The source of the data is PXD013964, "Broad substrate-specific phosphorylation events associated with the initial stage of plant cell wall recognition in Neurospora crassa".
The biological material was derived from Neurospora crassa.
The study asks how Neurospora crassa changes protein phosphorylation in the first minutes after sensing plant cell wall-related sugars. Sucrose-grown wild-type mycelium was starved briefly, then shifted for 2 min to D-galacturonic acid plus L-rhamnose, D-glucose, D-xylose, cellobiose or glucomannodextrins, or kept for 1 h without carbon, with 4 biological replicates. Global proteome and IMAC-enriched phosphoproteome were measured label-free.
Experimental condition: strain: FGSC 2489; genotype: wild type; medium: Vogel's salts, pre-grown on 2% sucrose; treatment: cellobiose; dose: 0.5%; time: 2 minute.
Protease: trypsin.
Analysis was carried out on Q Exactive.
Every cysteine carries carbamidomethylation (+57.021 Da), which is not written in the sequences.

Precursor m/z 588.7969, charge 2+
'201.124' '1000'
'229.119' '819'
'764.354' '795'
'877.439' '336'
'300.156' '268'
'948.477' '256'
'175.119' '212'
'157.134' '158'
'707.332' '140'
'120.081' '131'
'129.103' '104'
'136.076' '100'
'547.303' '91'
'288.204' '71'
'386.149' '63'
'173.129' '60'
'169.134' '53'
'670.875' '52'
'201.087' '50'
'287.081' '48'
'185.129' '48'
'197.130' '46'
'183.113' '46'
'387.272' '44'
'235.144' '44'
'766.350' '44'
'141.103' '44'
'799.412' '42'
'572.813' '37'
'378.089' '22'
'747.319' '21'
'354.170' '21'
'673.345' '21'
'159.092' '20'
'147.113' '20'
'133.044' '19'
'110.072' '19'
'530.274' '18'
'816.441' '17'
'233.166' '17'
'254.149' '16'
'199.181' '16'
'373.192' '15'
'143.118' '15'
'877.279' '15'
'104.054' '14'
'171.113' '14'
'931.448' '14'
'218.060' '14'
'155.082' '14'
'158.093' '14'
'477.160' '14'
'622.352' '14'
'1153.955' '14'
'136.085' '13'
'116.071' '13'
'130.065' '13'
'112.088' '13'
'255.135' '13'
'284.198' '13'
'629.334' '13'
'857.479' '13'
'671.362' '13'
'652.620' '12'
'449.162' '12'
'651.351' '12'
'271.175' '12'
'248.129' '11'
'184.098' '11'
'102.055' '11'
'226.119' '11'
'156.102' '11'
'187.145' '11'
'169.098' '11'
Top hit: DLALGCCVLR
ID confidence: high, 99%
Close rivals: none close
Monoisotopic mass: 1175.5791 Da
Intensity explained: 76%
Bond coverage: 8 of 9
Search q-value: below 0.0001
Protein match: Methyltransferase (NCU05301, Q7S8Z9)
Residues: 769-778
Species: Neurospora crassa
Measured neutral mass: 1175.579 Da
Fragment annotation:
ion	m/z
a2	201.124
b2	229.119
y6	764.354
y7	877.439
b3	300.156
y8	948.477
y1	175.119
internal LA-CO	157.134
y5	707.332
y4	547.303
y2	288.204
internal LA	185.129
y3	387.272
internal GCC	378.089
y5++	354.170
Imm-C(cam)	133.044
y4-NH3	530.274
internal CVL	373.192
internal LG-CO	143.118
internal LG	171.113
y8-NH3	931.448
internal GC	218.060
y1-NH3	158.093
internal GCCV	477.160
Imm-R-NH3	112.088
y2-NH3	271.175